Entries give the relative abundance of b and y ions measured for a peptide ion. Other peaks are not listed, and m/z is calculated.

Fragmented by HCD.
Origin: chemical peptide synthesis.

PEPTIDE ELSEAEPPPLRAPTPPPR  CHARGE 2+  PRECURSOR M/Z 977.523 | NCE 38
175.1190 : 8 [y1]
243.1339 : 5 [b2]
272.1717 : 3 [y2]
330.1660 : 4 [b3]
369.2245 : 3 [y3]
459.2086 : 2 [b4]
466.2773 : 14 [y4]
530.2457 : 2 [b5]
551.3300 : 3 [y10²⁺]
599.8564 : 10 [y11²⁺]
648.3828 : 100 [y12²⁺]
664.3777 : 8 [y6]
735.4148 : 8 [y7]
748.4226 : 6 [y14²⁺]
856.4600 : 2 [y16²⁺]
913.0020 : 5 [y17²⁺]
1101.6527 : 2 [y10]
1219.6317 : 2 [b11]
1295.7583 : 6 [y12]
1488.7693 : 6 [b14]
1779.9276 : 2 [b17]

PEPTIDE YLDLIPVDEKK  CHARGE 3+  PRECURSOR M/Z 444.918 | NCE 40
147.1128 : 32 [y1]
275.2078 : 28 [y2]
277.1547 : 32 [b2]
358.2029 : 18 [y6²⁺]
392.1816 : 100 [b3]
404.2504 : 13 [y3]
505.2657 : 8 [b4]
519.2773 : 29 [y4]
618.3457 : 19 [y5]
618.3497 : 19 [b5]
715.3985 : 54 [y6]
715.4025 : 54 [b6]
828.4825 : 2 [y7]

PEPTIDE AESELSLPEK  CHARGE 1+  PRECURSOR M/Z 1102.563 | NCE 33
147.1128 : 15 [y1]
201.0870 : 11 [b2]
276.1554 : 9 [y2]
288.1190 : 6 [b3]
373.2082 : 100 [y3]
417.1616 : 7 [b4]
486.2922 : 18 [y4]
573.3243 : 11 [y5]
617.2777 : 7 [b6]
686.4083 : 7 [y6]

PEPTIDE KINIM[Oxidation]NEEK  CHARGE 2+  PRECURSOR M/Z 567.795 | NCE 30
147.1128 : 91 [y1]
242.1863 : 9 [b2]
276.1554 : 43 [y2]
356.2292 : 98 [b3]
519.2409 : 14 [y4]
666.2763 : 23 [y5]
779.3604 : 24 [y6]
859.4342 : 31 [b7]
893.4033 : 100 [y7]
988.4768 : 32 [b8]
1006.4874 : 67 [y8]

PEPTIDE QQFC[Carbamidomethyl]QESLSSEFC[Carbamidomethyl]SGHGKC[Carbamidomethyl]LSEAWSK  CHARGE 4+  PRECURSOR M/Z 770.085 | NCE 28
147.1128 : 19 [y1]
234.1448 : 28 [y2]
257.1244 : 14 [b2]
404.1928 : 14 [b3]
420.2242 : 22 [y3]
491.2613 : 9 [y4]
564.2235 : 28 [b4]
583.2872 : 9 [y10²⁺]
585.2643 : 11 [y15³⁺]
651.8166 : 8 [y11²⁺]
680.3273 : 12 [y12²⁺]
692.2820 : 13 [b5]
707.3359 : 14 [y6]
723.8433 : 26 [y13²⁺]
803.8587 : 47 [y14²⁺]
877.3929 : 73 [y15²⁺]
908.3567 : 18 [b7]
941.9142 : 40 [y16²⁺]
980.4506 : 17 [y8]
985.4302 : 68 [y17²⁺]
1028.9462 : 100 [y18²⁺]
1085.4883 : 27 [y19²⁺]
1129.0043 : 22 [y20²⁺]
1165.5670 : 16 [y10]
1193.5255 : 16 [y21²⁺]

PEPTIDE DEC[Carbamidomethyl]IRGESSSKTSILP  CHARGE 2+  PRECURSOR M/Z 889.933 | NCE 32
116.0706 : 45 [y1]
229.1547 : 61 [y2]
245.0768 : 20 [b2]
405.1075 : 39 [b3]
518.1915 : 6 [b4]
625.2775 : 16 [b11²⁺]
674.2927 : 43 [b5]
675.8013 : 93 [b12²⁺]
719.3174 : 100 [b13²⁺]
731.3141 : 17 [b6]
775.8594 : 95 [b14²⁺]
832.4014 : 82 [b15²⁺]
860.3567 : 64 [b7]
947.3887 : 41 [b8]
1034.4208 : 63 [b9]
1121.4528 : 88 [b10]
1249.5477 : 44 [b11]
1350.5955 : 8 [b12]

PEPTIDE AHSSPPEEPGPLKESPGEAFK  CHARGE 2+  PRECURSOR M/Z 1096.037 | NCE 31
147.1128 : 5 [y1]
209.1033 : 64 [b2]
294.1812 : 8 [y2]
296.1353 : 31 [b3]
365.2183 : 15 [y3]
383.1674 : 28 [b4]
480.2201 : 4 [b5]
494.2609 : 2 [y4]
551.2824 : 5 [y5]
630.3351 : 3 [y12²⁺]
648.3351 : 34 [y6]
678.8615 : 6 [y13²⁺]
706.3155 : 8 [b7]
735.3672 : 22 [y7]
807.9041 : 2 [y15²⁺]
835.3581 : 35 [b8]
856.4305 : 8 [y16²⁺]
864.4098 : 10 [y8]
904.9569 : 100 [y17²⁺]
913.9314 : 5 [b18²⁺]
948.4729 : 16 [y18²⁺]
989.4323 : 4 [b10]
991.9889 : 16 [y19²⁺]
992.5048 : 35 [y9]
1022.9842 : 5 [b20²⁺]
1060.5184 : 5 [y20²⁺]
1199.5691 : 3 [b12]
1202.6416 : 6 [y11]
1259.6631 : 5 [y12]
1327.6641 : 4 [b13]
1356.7158 : 59 [y13]
1456.7067 : 2 [b14]
1485.7584 : 5 [y14]
1543.7388 : 5 [b15]
1614.8010 : 3 [y15]
1711.8538 : 14 [y16]
1808.9065 : 29 [y17]
1895.9385 : 4 [y18]
1982.9706 : 5 [y19]

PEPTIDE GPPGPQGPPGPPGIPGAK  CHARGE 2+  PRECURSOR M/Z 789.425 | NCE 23
147.1128 : 6 [y1]
155.0815 : 12 [b2]
218.1499 : 1 [y2]
252.1343 : 3 [b3]
275.1714 : 1 [y3]
309.1557 : 5 [b4]
372.2242 : 100 [y4]
406.2085 : 1 [b5]
485.3082 : 1 [y5]
534.2671 : 14 [b6]
591.2885 : 22 [b7]
635.3511 : 22 [y14²⁺]
639.3824 : 2 [y7]
688.3413 : 4 [b8]
712.3882 : 52 [y16²⁺]
736.4352 : 7 [y8]
760.9146 : 14 [y17²⁺]
793.4567 : 3 [y9]
842.4155 : 7 [b10]
890.5094 : 7 [y10]
987.5622 : 27 [y11]
1044.5836 : 17 [y12]
1093.5425 : 3 [b13]
1172.6422 : 1 [y13]
1206.6266 : 64 [b14]
1269.6949 : 5 [y14]
1326.7164 : 8 [y15]
1423.7692 : 22 [y16]
1431.7379 : 4 [b17]

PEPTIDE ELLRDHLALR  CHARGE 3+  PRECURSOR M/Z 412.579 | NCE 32
175.1190 : 48 [y1]
236.6657 : 2 [y4²⁺]
243.1339 : 3 [b2]
288.2030 : 19 [y2]
305.1952 : 10 [y5²⁺]
359.2401 : 100 [y3]
362.7086 : 3 [y6²⁺]
382.7061 : 7 [b6²⁺]
439.2481 : 1 [b7²⁺]
440.7592 : 14 [y7²⁺]
472.3242 : 66 [y4]
474.7667 : 1 [b8²⁺]
497.3012 : 55 [y8²⁺]
512.3191 : 3 [b4]
553.8433 : 25 [y9²⁺]
627.3461 : 12 [b5]
724.4100 : 5 [y6]
764.4050 : 14 [b6]